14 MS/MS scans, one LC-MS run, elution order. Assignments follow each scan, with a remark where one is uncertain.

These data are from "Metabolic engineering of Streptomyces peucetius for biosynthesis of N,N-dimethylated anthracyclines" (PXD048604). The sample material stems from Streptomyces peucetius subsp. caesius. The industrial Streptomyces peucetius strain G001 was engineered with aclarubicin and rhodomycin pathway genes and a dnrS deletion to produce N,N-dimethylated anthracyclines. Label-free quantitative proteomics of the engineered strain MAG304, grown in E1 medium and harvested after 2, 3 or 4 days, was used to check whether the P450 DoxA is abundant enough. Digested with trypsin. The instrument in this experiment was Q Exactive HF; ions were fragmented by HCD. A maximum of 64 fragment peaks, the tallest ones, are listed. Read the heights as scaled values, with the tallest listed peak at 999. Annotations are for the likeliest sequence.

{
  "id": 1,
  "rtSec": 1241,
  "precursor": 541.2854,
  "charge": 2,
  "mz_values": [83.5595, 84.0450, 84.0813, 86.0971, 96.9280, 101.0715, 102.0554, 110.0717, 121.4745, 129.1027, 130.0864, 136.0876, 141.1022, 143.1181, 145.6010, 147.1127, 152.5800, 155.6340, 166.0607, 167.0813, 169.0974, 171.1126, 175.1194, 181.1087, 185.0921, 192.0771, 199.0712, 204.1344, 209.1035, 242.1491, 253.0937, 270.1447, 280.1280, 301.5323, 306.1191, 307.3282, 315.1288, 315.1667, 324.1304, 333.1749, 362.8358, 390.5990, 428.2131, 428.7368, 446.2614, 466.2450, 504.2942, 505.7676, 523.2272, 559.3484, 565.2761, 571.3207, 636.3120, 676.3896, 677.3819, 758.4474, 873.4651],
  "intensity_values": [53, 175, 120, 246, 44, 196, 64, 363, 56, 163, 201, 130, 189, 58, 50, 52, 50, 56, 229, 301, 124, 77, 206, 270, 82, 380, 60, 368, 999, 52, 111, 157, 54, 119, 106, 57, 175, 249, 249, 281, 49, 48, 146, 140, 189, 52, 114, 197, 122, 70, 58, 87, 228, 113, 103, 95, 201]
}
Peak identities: 84.0450 imm(Q-NH3), 84.0813 imm(K-NH3), 86.0971 imm(L/I), 101.0715 imm(Q), 110.0717 imm(H), 129.1027 y1-H2O, 130.0864 y1-NH3, 147.1127 y1, 181.1087 a2, 209.1035 b2, 242.1491 internal-QL, 253.0937 internal-HD, 306.1191 b3-H2O, 315.1288 internal-DAQ, 315.1667 y2-H2O, 324.1304 b3, 333.1749 y2, 428.2131 internal-DAQL, 446.2614 y3, 505.7676 y8(2+), 523.2272 b5, 559.3484 y4, 636.3120 b6, 758.4474 y6, 873.4651 y7
Proposed peptide: AHDAQLIE[Carbamidomethyl]K
ID confidence: moderate

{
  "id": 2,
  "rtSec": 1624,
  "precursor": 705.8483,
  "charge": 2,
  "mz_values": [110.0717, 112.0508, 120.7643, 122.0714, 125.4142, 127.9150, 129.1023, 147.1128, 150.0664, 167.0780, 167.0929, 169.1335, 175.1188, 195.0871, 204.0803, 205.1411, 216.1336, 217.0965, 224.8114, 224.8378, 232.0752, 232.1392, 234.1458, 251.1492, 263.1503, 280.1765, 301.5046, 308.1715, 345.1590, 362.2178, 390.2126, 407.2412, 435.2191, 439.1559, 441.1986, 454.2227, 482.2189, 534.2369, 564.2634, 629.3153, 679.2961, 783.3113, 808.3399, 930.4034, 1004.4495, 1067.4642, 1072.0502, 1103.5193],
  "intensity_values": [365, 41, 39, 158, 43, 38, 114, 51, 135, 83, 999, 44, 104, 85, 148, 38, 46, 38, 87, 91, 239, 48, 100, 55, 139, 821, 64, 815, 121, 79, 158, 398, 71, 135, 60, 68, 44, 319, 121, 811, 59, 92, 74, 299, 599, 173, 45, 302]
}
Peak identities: 110.0717 imm(H), 129.1023 y1-H2O, 147.1128 y1, 167.0929 a1, 195.0871 b1, 216.1336 y2-H2O, 234.1458 y2, 280.1765 a2, 308.1715 b2, 407.2412 b3, 435.2191 y4, 441.1986 internal-PVED, 564.2634 y5, 679.2961 y6, 808.3399 y7, 1004.4495 y9, 1103.5193 y10
Proposed peptide: [Carbamidomethyl]-HLVPVEDENSSK
ID confidence: moderate
Close rivals: H[Carbamidomethyl]LVPVEDENSSK (very low)
Positional isomers that this scan does not fully resolve.

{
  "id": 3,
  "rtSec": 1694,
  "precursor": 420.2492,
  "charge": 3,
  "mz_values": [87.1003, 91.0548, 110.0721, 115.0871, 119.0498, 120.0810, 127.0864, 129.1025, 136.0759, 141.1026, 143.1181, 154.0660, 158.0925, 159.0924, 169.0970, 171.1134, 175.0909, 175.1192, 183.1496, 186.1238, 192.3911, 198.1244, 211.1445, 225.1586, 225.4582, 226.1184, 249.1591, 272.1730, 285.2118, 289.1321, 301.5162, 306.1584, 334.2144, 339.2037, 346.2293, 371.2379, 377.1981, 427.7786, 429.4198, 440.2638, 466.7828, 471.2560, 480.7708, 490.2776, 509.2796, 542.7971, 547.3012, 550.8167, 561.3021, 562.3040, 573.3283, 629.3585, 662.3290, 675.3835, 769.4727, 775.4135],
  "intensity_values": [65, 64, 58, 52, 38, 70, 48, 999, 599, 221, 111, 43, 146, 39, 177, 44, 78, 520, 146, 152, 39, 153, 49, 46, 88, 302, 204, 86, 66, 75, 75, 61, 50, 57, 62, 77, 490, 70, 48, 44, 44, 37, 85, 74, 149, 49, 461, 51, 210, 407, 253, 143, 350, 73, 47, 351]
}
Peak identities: 141.1026 b3-H2O(2+), 158.0925 y1-NH3, 175.1192 y1, 225.1586 b2-NH3, 289.1321 y2-NH3, 306.1584 y2, 371.2379 internal-KGK[Carbamidomethyl], 377.1981 y3, 471.2560 internal-GK[Carbamidomethyl]LD, 480.7708 y8(2+), 490.2776 y4, 509.2796 y9(2+), 547.3012 y5, 573.3283 y10(2+), 662.3290 y6, 775.4135 y7
Proposed peptide: LKGK[Carbamidomethyl]LDGIAMR
ID confidence: moderate
Close rivals: [Carbamidomethyl]-LKGKLDGIAMR (very low)
Positional isomers that this scan does not fully resolve.

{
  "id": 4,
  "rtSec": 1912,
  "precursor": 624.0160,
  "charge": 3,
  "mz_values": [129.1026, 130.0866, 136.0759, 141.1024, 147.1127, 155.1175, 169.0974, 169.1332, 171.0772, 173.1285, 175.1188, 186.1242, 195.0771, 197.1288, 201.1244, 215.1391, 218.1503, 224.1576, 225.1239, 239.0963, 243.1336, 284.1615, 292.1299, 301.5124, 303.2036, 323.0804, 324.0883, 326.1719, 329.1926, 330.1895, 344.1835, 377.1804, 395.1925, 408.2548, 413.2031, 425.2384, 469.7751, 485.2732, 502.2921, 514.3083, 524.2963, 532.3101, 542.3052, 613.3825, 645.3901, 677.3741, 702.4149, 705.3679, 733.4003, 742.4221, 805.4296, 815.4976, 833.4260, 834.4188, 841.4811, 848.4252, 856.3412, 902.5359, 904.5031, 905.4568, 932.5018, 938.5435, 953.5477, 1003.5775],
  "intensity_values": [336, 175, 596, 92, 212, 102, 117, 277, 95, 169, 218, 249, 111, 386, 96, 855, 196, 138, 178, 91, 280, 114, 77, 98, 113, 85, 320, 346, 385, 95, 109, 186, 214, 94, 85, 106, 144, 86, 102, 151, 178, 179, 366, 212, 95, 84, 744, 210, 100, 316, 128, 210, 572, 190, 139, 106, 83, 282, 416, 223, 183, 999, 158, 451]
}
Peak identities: 136.0759 imm(Y), 175.1188 y1, 326.1719 internal-PVE, 329.1926 y3, 344.1835 b7-H2O(2+), 425.2384 internal-VPVE, 469.7751 y8(2+), 514.3083 y4, 524.2963 b6-H2O, 542.3052 b6, 613.3825 y5, 677.3741 a7, 705.3679 b7, 742.4221 y6, 805.4296 a8, 833.4260 b8, 841.4811 y7, 904.5031 a9, 932.5018 b9, 938.5435 y8
Proposed peptide: RVGGATYQVPVEVK[Carbamidomethyl]PGR
ID confidence: moderate

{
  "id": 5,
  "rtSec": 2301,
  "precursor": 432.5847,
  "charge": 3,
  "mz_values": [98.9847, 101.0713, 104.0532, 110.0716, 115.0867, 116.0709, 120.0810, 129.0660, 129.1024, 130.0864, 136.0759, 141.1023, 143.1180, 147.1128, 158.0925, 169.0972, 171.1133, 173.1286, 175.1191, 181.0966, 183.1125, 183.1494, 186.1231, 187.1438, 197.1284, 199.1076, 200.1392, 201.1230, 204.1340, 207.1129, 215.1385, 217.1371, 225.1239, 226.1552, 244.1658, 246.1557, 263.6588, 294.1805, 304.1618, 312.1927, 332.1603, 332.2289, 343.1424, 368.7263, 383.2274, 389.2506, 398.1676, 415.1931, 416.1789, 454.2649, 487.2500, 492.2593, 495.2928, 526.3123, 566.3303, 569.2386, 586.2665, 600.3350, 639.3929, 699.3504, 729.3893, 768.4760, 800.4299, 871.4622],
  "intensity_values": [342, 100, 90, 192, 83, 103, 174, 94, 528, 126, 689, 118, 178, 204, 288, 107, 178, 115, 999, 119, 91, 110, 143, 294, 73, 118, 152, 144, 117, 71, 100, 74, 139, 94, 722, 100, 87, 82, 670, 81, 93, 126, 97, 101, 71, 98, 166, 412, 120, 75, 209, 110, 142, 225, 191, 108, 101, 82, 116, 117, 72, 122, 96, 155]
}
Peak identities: 129.1024 y1-H2O, 130.0864 y1-NH3, 136.0759 imm(Y), 147.1128 y1, 183.1494 a2, 294.1805 b3-H2O, 312.1927 b3, 332.2289 y2, 495.2928 y3, 566.3303 y4, 729.3893 y5, 800.4299 y6, 871.4622 y7
Proposed peptide: LPTIAAYAYK[Carbamidomethyl]K
ID confidence: moderate

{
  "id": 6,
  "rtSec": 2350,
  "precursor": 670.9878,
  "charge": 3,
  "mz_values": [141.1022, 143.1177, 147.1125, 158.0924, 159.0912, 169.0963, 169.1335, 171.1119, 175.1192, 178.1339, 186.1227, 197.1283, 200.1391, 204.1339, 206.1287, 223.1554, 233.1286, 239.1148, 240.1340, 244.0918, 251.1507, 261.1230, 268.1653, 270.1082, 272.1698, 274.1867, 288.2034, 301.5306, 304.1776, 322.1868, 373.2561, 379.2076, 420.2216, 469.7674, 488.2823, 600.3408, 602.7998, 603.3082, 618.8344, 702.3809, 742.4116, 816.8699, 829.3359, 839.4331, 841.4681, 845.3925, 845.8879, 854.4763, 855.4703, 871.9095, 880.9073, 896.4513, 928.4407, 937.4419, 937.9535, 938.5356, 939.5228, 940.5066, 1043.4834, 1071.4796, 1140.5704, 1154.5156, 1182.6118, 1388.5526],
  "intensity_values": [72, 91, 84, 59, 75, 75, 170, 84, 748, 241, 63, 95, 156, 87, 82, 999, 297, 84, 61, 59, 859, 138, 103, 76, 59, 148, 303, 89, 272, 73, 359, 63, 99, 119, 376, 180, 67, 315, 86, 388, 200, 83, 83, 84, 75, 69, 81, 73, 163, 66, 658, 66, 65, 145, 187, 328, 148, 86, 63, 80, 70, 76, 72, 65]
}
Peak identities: 158.0924 y1-NH3, 175.1192 y1, 223.1554 a2, 239.1148 internal-TH, 251.1507 b2, 270.1082 internal-GPD, 274.1867 y2, 304.1776 b3-H2O, 322.1868 b3, 373.2561 y3, 379.2076 b4, 420.2216 y7(2+), 488.2823 y4, 603.3082 y5, 702.3809 y6, 816.8699 y14(2+), 829.3359 b8, 839.4331 y7, 845.3925 y15(2+), 845.8879 y15(2+) 13C, 871.9095 y16-H2O(2+), 880.9073 y16(2+), 928.4407 y17-H2O(2+), 937.4419 y17(2+), 1071.4796 b10, 1154.5156 b11-H2O, 1182.6118 y10
Proposed peptide: HLAGPDTDLETHVDDVVR and a sodium ion in place of a proton (+21.982 Da), position not fixed by the fragments
ID confidence: high

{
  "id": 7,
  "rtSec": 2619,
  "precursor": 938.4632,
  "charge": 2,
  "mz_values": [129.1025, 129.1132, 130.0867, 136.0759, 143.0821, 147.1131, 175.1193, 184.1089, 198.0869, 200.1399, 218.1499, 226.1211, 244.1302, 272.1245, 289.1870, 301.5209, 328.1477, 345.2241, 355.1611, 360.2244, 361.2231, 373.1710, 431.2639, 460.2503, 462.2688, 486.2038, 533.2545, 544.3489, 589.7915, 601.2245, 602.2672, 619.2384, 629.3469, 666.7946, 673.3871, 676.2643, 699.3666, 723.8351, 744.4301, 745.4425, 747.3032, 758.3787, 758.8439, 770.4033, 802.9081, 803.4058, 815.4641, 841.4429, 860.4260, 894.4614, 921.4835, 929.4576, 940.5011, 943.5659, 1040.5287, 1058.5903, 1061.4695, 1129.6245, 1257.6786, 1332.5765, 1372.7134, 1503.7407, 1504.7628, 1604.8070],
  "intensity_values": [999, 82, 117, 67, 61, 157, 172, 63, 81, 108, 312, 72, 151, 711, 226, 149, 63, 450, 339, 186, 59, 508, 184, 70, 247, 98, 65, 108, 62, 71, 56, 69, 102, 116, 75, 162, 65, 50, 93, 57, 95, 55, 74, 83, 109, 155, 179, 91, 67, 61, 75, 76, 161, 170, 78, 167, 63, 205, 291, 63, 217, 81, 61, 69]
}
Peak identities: 129.1025 a1, 130.0867 y1-NH3, 143.0821 internal-AA, 147.1131 y1, 200.1399 y2-H2O, 218.1499 y2, 244.1302 a2, 272.1245 b2, 289.1870 y3, 355.1611 b3-H2O, 360.2244 y4, 373.1710 b3, 431.2639 y5, 486.2038 b4-H2O, 544.3489 y6, 601.2245 b5-H2O, 602.2672 b12(2+), 619.2384 b5, 629.3469 y14(2+), 666.7946 b13(2+), 673.3871 y7, 676.2643 b6, 744.4301 y8, 747.3032 b7, 758.8439 b15(2+), 802.9081 y17(2+), 803.4058 y17(2+) 13C, 815.4641 y9, 860.4260 y18(2+), 929.4576 precursor-H2O(2+), 943.5659 y10, 1058.5903 y11, 1061.4695 b10, 1129.6245 y12, 1257.6786 y14, 1332.5765 b13, 1372.7134 y15, 1503.7407 y16, 1604.8070 y17
Proposed peptide: [Carbamidomethyl]-VDTMDGAADKAAELAAAAK
ID confidence: high
Calculated mass: 1874.9044 Da

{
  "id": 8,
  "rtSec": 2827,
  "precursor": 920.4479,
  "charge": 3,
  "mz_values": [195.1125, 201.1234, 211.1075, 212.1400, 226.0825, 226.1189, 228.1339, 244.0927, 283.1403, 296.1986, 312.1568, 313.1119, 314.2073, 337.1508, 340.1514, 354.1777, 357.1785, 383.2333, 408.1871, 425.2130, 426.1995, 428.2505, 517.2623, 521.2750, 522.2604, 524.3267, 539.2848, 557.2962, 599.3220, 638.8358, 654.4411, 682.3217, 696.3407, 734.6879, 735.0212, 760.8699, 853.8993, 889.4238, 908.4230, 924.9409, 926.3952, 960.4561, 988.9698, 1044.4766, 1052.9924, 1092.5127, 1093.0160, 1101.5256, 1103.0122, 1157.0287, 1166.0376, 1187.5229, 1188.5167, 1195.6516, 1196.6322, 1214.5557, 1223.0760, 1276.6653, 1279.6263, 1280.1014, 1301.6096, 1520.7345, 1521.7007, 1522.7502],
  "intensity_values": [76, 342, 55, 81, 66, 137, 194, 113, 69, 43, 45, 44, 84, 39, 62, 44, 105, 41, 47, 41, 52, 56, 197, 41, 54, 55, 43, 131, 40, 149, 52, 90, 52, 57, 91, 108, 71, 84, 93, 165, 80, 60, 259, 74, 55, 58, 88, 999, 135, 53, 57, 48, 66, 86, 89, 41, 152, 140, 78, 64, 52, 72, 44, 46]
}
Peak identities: 201.1234 b2, 226.0825 internal-NE-H2O, 226.1189 internal-PQ, 228.1339 internal-LN, 244.0927 internal-NE, 283.1403 internal-PQG, 296.1986 b3-H2O, 314.2073 b3, 354.1777 internal-PQGA, 357.1785 internal-LNE, 425.2130 internal-PQGAA, 428.2505 b4, 524.3267 y4-NH3, 539.2848 b5-H2O, 557.2962 b5, 638.8358 y10(2+), 654.4411 y5, 760.8699 y12(2+), 853.8993 y14(2+), 889.4238 y15(2+), 924.9409 y16(2+), 960.4561 y17(2+), 988.9698 y18(2+), 1044.4766 y19-NH3(2+), 1052.9924 y19(2+), 1092.5127 y20-H2O(2+), 1093.0160 y20-NH3(2+), 1101.5256 y20(2+), 1166.0376 y21(2+), 1214.5557 y22-NH3(2+), 1223.0760 y22(2+), 1276.6653 y10, 1520.7345 y12
Proposed peptide: SILNEPQGAAAADEDSYENELPLRR with an M+1 precursor
ID confidence: very high
Calculated mass: 2757.3206 Da

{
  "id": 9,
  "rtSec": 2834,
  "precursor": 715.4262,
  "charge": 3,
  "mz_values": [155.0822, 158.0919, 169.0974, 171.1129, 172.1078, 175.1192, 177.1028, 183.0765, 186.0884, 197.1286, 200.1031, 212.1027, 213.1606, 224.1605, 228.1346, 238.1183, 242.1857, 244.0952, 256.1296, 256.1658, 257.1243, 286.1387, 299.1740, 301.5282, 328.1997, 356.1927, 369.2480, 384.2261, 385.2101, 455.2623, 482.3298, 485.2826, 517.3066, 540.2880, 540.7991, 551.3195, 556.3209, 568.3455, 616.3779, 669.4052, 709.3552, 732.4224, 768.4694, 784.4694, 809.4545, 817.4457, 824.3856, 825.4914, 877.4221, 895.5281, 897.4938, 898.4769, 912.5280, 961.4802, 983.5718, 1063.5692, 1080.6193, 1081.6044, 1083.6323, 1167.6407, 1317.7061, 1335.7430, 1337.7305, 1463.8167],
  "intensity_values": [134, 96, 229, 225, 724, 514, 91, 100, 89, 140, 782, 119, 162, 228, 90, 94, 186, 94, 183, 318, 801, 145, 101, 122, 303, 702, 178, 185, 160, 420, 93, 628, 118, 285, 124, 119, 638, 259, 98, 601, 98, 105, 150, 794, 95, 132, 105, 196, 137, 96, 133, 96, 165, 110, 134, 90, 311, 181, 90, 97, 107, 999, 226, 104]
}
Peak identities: 155.0822 internal-PG, 158.0919 y1-NH3, 169.0974 internal-PA, 172.1078 a2, 175.1192 y1, 186.0884 internal-AGG, 197.1286 internal-PV, 200.1031 b2, 212.1027 internal-GGP, 213.1606 internal-VL, 228.1346 internal-AGV, 238.1183 internal-PAS-H2O, 242.1857 internal-LK, 256.1296 internal-PAS, 256.1658 internal-GVV, 257.1243 b3, 299.1740 internal-IAGG, 328.1997 a4, 356.1927 b4, 369.2480 internal-GVVL, 384.2261 internal-KPAS, 455.2623 b5, 485.2826 y5, 556.3209 y6, 568.3455 b6, 669.4052 y7, 732.4224 y16(2+), 768.4694 y8, 825.4914 y9, 983.5718 y11, 1080.6193 y12, 1167.6407 y13, 1335.7430 y15
Proposed peptide: [Carbamidomethyl]-AAGVVLLKPASPGTGVIAGGPVR
ID confidence: moderate

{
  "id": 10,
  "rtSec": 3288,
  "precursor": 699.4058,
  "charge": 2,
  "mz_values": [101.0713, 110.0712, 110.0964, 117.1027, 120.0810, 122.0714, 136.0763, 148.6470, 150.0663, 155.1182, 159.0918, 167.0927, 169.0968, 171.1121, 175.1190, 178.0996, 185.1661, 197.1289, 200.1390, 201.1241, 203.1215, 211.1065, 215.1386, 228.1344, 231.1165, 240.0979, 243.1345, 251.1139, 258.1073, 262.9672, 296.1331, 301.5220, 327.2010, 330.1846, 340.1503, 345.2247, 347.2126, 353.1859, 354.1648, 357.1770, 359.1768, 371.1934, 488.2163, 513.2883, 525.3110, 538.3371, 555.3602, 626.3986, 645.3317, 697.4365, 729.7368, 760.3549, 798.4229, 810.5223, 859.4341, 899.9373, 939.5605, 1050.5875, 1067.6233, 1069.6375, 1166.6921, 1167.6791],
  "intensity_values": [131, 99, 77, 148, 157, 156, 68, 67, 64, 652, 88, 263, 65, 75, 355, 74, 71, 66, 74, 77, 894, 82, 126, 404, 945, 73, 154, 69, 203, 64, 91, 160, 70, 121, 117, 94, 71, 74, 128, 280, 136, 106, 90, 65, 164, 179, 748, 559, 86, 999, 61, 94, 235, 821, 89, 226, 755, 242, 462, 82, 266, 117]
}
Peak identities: 101.0713 imm(Q), 169.0968 internal-AP, 171.1121 internal-LG, 175.1190 y1, 200.1390 internal-VQ-CO, 203.1215 a2, 215.1386 internal-EI-CO, 228.1344 internal-VQ, 231.1165 b2, 240.0979 internal-QE-H2O, 243.1345 internal-EI, 258.1073 internal-QE, 330.1846 b3, 345.2247 y3, 357.1770 internal-VQE, 359.1768 internal-MVQ, 371.1934 internal-QEI, 488.2163 internal-MVQE, 525.3110 y10-H2O(2+), 538.3371 y5-NH3, 555.3602 y5, 626.3986 y6, 697.4365 y7, 810.5223 y8, 939.5605 y9, 1050.5875 y10-NH3, 1067.6233 y10, 1166.6921 y11
Proposed peptide: VMVQEIAAPLGLR with an M+1 precursor
ID confidence: very high
Calculated mass: 1395.7908 Da

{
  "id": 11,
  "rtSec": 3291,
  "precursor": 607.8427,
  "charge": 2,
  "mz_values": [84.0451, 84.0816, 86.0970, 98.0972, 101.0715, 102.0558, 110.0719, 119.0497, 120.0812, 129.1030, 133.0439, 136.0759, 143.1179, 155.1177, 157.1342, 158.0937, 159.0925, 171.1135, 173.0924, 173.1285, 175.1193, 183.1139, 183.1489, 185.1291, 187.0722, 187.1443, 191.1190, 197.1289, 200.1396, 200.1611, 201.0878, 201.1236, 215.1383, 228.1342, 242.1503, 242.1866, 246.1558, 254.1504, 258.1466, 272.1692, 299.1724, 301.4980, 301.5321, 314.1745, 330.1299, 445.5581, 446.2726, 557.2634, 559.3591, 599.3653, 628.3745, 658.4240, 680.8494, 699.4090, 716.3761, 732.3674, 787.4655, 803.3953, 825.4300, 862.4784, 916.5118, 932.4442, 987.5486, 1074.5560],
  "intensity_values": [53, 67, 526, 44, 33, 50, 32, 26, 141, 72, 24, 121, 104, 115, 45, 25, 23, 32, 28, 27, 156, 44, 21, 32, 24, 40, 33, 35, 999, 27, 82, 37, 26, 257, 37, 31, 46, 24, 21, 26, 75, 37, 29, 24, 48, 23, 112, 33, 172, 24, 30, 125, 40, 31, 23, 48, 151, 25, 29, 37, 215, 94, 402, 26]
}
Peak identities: 84.0451 imm(E-H2O), 86.0970 imm(L/I), 102.0558 imm(E), 157.1342 internal-LA-CO, 158.0937 y1-NH3, 173.0924 internal-AE-CO, 173.1285 internal-IS-CO, 175.1193 y1, 183.1139 internal-IS-H2O, 185.1291 internal-LA, 200.1396 a2, 201.0878 internal-AE, 201.1236 internal-IS, 228.1342 b2, 246.1558 y2, 299.1724 b3, 330.1299 internal-AEE, 446.2726 y4, 557.2634 b5, 559.3591 y5, 658.4240 y6, 787.4655 y7, 916.5118 y8, 987.5486 y9
Proposed peptide: [Carbamidomethyl]-GLAEEVISIAR
ID confidence: moderate

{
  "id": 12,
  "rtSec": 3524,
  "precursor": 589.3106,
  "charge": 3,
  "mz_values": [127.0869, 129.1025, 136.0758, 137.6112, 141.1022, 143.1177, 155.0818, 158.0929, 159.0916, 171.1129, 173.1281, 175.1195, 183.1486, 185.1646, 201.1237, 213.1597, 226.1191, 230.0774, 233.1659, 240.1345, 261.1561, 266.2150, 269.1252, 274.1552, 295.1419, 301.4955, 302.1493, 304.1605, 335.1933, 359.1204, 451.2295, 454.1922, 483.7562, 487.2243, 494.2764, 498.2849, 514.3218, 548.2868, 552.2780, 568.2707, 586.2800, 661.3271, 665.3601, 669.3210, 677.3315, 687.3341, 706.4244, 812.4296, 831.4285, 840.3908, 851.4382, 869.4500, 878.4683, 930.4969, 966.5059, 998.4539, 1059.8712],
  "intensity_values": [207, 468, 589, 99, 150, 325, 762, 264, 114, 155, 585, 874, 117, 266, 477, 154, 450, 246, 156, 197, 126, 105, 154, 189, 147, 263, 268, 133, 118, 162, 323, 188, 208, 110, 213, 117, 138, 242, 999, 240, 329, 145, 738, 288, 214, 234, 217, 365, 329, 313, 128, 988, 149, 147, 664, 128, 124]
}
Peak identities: 127.0869 internal-PG-CO, 155.0818 internal-PG, 158.0929 y1-NH3, 173.1281 internal-VT-CO, 175.1195 y1, 201.1237 internal-VT, 226.1191 y3(2+), 230.0774 b2, 302.1493 internal-PGF, 304.1605 y2, 359.1204 b3, 451.2295 y3, 483.7562 y8(2+), 552.2780 y4, 568.2707 b5-H2O, 586.2800 b5, 665.3601 y5, 669.3210 b6-H2O, 687.3341 b6, 812.4296 y6, 851.4382 y7-H2O, 869.4500 y7, 966.5059 y8
Proposed peptide: [Carbamidomethyl]-GDEKVTIPGFLTFER
ID confidence: moderate

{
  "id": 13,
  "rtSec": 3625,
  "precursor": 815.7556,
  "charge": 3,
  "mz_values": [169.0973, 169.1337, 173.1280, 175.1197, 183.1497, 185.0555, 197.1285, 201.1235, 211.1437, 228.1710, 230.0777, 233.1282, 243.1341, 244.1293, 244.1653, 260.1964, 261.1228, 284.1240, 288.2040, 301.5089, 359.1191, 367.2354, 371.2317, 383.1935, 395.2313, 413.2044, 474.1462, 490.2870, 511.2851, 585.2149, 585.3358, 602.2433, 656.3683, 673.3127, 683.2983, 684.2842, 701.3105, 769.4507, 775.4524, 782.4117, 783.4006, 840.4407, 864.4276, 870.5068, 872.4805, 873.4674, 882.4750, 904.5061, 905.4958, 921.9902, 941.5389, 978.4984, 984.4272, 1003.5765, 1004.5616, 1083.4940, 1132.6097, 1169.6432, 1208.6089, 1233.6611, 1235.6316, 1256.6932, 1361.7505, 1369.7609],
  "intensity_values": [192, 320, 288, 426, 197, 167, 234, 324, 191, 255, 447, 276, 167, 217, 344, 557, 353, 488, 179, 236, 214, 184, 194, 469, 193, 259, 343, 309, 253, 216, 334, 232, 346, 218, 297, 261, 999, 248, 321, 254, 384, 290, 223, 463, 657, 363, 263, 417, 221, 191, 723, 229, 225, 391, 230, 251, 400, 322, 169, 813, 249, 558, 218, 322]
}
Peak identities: 230.0777 b2, 260.1964 y2, 284.1240 internal-PGE, 359.1191 b3, 371.2317 y3-H2O, 383.1935 internal-VPGE, 474.1462 b4, 490.2870 y4, 511.2851 internal-PGEVK, 585.2149 b5-NH3, 602.2433 b5, 673.3127 a6, 683.2983 b6-H2O, 684.2842 b6-NH3, 701.3105 b6, 775.4524 y7, 872.4805 y16(2+), 904.5061 y8, 984.4272 b9, 1003.5765 y9, 1083.4940 b10, 1132.6097 y10, 1233.6611 y11, 1361.7505 y12
Proposed peptide: DNEDKVPGEVKTEVETALTELK with an M+1 precursor
ID confidence: very high
Calculated mass: 2443.2330 Da

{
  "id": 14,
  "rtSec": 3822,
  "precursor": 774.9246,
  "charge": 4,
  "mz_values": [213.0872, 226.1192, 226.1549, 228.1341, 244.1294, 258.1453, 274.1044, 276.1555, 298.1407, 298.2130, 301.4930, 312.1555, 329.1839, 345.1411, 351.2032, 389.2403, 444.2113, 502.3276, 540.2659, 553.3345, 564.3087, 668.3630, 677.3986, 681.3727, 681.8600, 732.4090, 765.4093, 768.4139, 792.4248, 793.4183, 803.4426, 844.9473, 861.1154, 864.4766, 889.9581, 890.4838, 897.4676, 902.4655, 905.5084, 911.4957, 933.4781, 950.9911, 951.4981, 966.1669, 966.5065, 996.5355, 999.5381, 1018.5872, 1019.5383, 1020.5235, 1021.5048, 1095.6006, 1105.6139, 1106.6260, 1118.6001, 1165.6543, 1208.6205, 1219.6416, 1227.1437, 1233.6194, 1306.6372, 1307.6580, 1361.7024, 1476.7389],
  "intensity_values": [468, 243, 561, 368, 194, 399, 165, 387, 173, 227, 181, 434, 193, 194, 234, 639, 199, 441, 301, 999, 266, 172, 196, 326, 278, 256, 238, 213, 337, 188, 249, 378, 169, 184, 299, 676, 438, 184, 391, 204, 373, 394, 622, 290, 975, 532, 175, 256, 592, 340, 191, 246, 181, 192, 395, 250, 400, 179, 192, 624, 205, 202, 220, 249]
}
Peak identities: 226.1192 internal-GAP, 258.1453 y2-H2O, 274.1044 internal-SEG, 276.1555 y2, 298.2130 b3, 312.1555 internal-VPD, 345.1411 internal-SEGA, 389.2403 y3, 502.3276 y4, 540.2659 internal-PDVLD, 553.3345 internal-PKVEV, 668.3630 internal-PDVLDK, 681.3727 y12(2+), 732.4090 y6, 803.4426 y7, 844.9473 y15(2+), 861.1154 y24(3+), 890.4838 y8, 902.4655 y16(2+), 950.9911 y17(2+), 951.4981 y17(2+) 13C, 966.1669 y27(3+), 966.5065 y27(3+) 13C, 1019.5383 y9, 1095.6006 b11, 1118.6001 y10, 1227.1437 y22(2+), 1233.6194 y11, 1361.7024 y12, 1476.7389 y13
Proposed peptide: VVVSEGAPKVEVPDVLDKDVESATEILEK with an M+2 precursor
ID confidence: high
Calculated mass: 3093.6333 Da